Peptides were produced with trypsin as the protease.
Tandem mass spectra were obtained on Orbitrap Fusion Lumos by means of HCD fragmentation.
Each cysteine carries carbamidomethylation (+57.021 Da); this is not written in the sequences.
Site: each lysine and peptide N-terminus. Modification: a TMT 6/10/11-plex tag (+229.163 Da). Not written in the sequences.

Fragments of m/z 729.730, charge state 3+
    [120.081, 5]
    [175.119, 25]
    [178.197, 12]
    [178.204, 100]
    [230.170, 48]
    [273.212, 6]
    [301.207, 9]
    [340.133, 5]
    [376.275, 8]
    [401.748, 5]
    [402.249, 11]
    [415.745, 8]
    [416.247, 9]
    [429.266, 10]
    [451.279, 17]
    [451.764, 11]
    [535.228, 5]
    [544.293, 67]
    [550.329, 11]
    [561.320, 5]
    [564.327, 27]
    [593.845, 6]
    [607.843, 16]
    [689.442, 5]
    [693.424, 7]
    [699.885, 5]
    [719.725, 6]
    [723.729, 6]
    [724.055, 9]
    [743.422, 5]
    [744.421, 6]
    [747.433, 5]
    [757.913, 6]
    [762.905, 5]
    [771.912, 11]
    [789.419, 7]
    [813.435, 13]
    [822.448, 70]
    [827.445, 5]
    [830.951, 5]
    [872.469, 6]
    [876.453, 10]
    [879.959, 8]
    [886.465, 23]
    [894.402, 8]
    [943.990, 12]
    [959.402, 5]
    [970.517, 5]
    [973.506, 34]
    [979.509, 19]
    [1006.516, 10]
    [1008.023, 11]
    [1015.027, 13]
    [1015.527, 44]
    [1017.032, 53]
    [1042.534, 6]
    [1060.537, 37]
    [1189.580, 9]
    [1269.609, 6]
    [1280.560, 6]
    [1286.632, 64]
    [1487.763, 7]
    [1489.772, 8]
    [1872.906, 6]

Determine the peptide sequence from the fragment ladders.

The 3+ precursor ion, m/z 729.730, has neutral mass 2186.168 Da.

The y series goes from the C-terminus, and its starting value is water plus a proton (19.018):
y1 175.119: +156.101 = R
y? 789.419: +614.300 = a gap that this step does not resolve
y? 876.453: +87.034 = S
y? 973.506: +97.053 = P
y? 1060.537: +87.031 = S
y? 1189.580: +129.043 = E
y? 1286.632: +97.052 = P
What remains between the final y ion and the whole peptide (MH+)? 900.54 = a gap that this step does not resolve

b ions: N-terminus first, starting mass one proton (1.007):
b1 301.207: +300.200 = A with the terminal +229.16
b2 429.266: +128.059 = Q
b3 544.293: +115.027 = D

Given the precursor mass, the b ion at 544.293 and the y ion at 1286.632 break bonds that are 357.26 apart: K(+229.16)

That gives AQDKPESPS<614.300>R; these steps do not settle the rest.

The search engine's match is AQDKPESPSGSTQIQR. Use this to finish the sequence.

GSTQIQ accounts for the 614.300 gap (calc. 614.302).
The peptide's calculated mass is 2186.170 Da.

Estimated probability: 0.99
Labelled peaks: 544.293 -> b3 | 1286.632 -> y12 | 230.170 -> whole tag | 1060.537 -> y10 | 973.506 -> y9 | 564.327 -> b6++ | 175.119 -> y1 | 886.465 -> b13++ | 451.279 -> b4++ | 607.843 -> b7++ | 813.435 -> b12-H2O++ | 943.990 -> y15++ | 771.912 -> b11++ | 876.453 -> y8 | 429.266 -> b2 | 724.055 -> precursor-NH3+++ | 301.207 -> b1 | 1189.580 -> y11 | 879.959 -> y14++ | 789.419 -> y7 | 273.212 -> a1 | 1269.609 -> y12-NH3 | 1042.534 -> y10-H2O | 723.729 -> precursor-H2O+++ | 762.905 -> b11-H2O++ | 699.885 -> b9++